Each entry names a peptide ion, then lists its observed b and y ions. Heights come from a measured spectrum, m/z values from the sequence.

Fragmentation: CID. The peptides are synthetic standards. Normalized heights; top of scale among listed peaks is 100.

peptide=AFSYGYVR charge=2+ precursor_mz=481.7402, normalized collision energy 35
[175.119,5] (y1)
[219.113,35] (b2)
[274.187,4] (y2)
[306.145,13] (b3)
[372.687,4] (y6 2+)
[437.251,8] (y3)
[446.222,6] (y7 2+)
[469.208,6] (b4)
[494.272,32] (y4)
[526.230,3] (b5)
[657.336,21] (y5)
[689.293,3] (b6)
[744.367,100] (y6)
[788.361,3] (b7)

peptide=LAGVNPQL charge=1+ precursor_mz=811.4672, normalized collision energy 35
[242.150,5] (b3)
[260.160,3] (y2)
[341.218,3] (b4)
[357.213,100] (y3)
[455.261,37] (b5)
[471.256,47] (y4)
[552.314,5] (b6)
[570.325,1] (y5)
[627.346,16] (y6)
[680.373,36] (b7)
[698.383,9] (y7)

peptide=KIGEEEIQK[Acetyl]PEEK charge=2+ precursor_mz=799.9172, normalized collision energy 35
[242.186,2] (b2)
[276.155,13] (y2)
[299.208,4] (b3)
[400.213,2] (b7 2+)
[405.198,2] (y3)
[428.250,7] (b4)
[502.251,100] (y4)
[557.293,8] (b5)
[597.822,1] (b10 2+)
[650.817,2] (y10 2+)
[662.343,1] (b11 2+)
[672.356,41] (y5)
[679.328,2] (y11 2+)
[686.336,14] (b6)
[726.864,3] (b12 2+)
[735.870,22] (y12 2+)
[913.499,20] (y7)
[927.478,22] (b8)
[1042.542,22] (y8)
[1097.584,90] (b9)
[1171.584,19] (y9)
[1194.636,2] (b10)
[1300.627,4] (y10)
[1323.679,19] (b11)
[1357.648,43] (y11)
[1452.722,10] (b12)
[1470.732,13] (y12)

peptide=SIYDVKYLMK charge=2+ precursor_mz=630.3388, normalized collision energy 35
[201.123,4] (b2)
[278.153,4] (y2)
[364.187,2] (b3)
[391.237,9] (y3)
[448.749,3] (y7 2+)
[479.214,7] (b4)
[491.766,1] (b8 2+)
[530.281,100] (y8 2+)
[554.301,17] (y4)
[557.286,3] (b9 2+)
[578.282,6] (b5)
[586.823,6] (y9 2+)
[682.396,15] (y5)
[706.377,1] (b6)
[781.464,16] (y6)
[869.440,4] (b7)
[896.491,21] (y7)
[982.524,6] (b8)
[1059.554,36] (y8)
[1113.565,8] (b9)

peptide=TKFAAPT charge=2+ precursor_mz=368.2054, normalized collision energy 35
[120.066,2] (y1)
[217.118,17] (y2)
[230.150,7] (b2)
[288.155,10] (y3)
[308.676,9] (b6 2+)
[359.193,100] (y4)
[448.255,12] (b4)
[506.261,9] (y5)
[519.293,18] (b5)

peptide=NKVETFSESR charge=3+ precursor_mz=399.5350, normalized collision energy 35
[171.610,3] (b3 2+)
[175.119,7] (y1)
[196.100,2] (y3 2+)
[236.132,4] (b4 2+)
[239.616,42] (y4 2+)
[243.145,4] (b2)
[262.151,21] (y2)
[286.656,5] (b5 2+)
[313.151,13] (y5 2+)
[342.214,15] (b3)
[360.190,55] (b6 2+)
[363.674,12] (y6 2+)
[391.194,70] (y3)
[403.706,1] (b7 2+)
[428.196,9] (y7 2+)
[468.227,17] (b8 2+)
[471.256,14] (b4)
[478.226,100] (y4)
[511.743,4] (b9 2+)
[541.777,33] (y9 2+)
[572.304,23] (b5)
[625.294,4] (y5)
[719.372,16] (b6)
[726.342,2] (y6)
[806.404,1] (b7)

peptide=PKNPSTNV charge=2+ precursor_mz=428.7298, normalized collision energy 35
[219.129,9] (b4 2+)
[226.155,22] (b2)
[232.129,11] (y2)
[313.169,13] (b6 2+)
[333.177,13] (y3)
[340.198,20] (b3)
[370.190,58] (b7 2+)
[380.203,4] (y7 2+)
[420.209,100] (y4)
[437.251,2] (b4)
[517.262,22] (y5)
[524.283,9] (b5)
[625.330,16] (b6)
[631.305,18] (y6)
[739.373,7] (b7)
[759.400,9] (y7)

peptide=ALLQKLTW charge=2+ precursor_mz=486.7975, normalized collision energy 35
[185.128,30] (b2)
[205.097,49] (y1)
[298.213,15] (b3)
[306.145,25] (y2)
[338.195,1] (y5 2+)
[384.753,7] (b7 2+)
[394.737,100] (y6 2+)
[419.229,5] (y3)
[426.271,10] (b4)
[451.279,9] (y7 2+)
[547.324,20] (y4)
[554.366,6] (b5)
[667.450,23] (b6)
[675.382,45] (y5)
[768.498,83] (b7)
[788.466,80] (y6)

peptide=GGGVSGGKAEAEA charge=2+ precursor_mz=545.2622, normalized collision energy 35
[271.140,9] (b4)
[290.135,1] (y3)
[358.172,7] (b5)
[400.698,1] (b10 2+)
[415.194,3] (b6)
[436.217,2] (b11 2+)
[459.730,5] (y10 2+)
[472.215,3] (b7)
[488.241,2] (y11 2+)
[490.214,2] (y5)
[500.738,100] (b12 2+)
[516.751,3] (y12 2+)
[600.310,3] (b8)
[618.309,2] (y6)
[671.347,3] (b9)
[675.331,6] (y7)
[732.352,19] (y8)
[800.390,8] (b10)
[819.384,33] (y9)
[871.427,1] (b11)

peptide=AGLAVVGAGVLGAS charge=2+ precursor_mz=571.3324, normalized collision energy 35
[234.108,1] (y3)
[242.150,3] (b3)
[313.187,10] (b4)
[347.193,7] (y4)
[412.255,62] (b5)
[446.261,3] (y5)
[503.282,20] (y6)
[511.324,38] (b6)
[631.341,39] (y8)
[639.382,20] (b8)
[696.404,3] (b9)
[730.409,100] (y9)
[795.472,16] (b10)
[829.478,9] (y10)
[900.515,3] (y11)
[908.556,10] (b11)
[965.578,6] (b12)
[1013.599,3] (y12)
[1036.615,7] (b13)